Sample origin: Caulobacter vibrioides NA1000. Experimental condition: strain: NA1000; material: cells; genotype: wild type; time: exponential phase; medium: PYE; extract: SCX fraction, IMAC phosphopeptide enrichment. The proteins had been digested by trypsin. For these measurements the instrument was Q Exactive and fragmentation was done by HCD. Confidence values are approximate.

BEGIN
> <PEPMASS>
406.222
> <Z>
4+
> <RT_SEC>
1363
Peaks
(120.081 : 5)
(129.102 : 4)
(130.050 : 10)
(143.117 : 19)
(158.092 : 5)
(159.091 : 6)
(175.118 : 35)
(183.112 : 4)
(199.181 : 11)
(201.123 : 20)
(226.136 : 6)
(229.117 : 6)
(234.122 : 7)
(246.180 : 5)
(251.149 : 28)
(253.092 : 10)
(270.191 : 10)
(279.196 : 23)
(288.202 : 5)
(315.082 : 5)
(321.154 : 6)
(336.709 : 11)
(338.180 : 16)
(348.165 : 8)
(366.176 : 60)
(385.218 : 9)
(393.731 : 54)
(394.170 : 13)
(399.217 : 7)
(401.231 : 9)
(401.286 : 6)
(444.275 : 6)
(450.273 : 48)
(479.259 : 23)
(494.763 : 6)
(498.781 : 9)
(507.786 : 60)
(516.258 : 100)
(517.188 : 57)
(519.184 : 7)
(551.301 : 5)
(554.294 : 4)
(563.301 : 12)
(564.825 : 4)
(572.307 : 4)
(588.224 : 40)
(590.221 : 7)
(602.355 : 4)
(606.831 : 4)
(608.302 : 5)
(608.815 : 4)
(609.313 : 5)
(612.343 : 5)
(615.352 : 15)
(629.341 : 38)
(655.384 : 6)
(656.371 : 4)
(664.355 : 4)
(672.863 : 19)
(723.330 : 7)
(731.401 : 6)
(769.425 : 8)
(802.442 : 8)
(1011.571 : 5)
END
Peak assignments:
ion	m/z
y1	175.118
y2	288.202
y3	401.286
y4^2+	279.196
y5^2+	336.709
y6^2+	393.731
y7^2+	450.273
y8^2+	507.786
y9^2+	572.307
b2	251.149
b3	366.176
b4	479.259
b5	608.302
b6	723.330
y1-17	158.092
y2-18	270.191
y5-17	655.384
y6-17	769.425
y6-17^2+	385.218
y8-18^2+	498.781
y9-18^2+	563.301
b3-18	348.165
a3	338.180
int(DL-28)	201.123
int(DL)	229.117
int(HD)	253.092
Rank 1: LHDLEDLNDRLLR - almost certain
Elemental formula: C69H116N22O23
Bond coverage: 11 of 12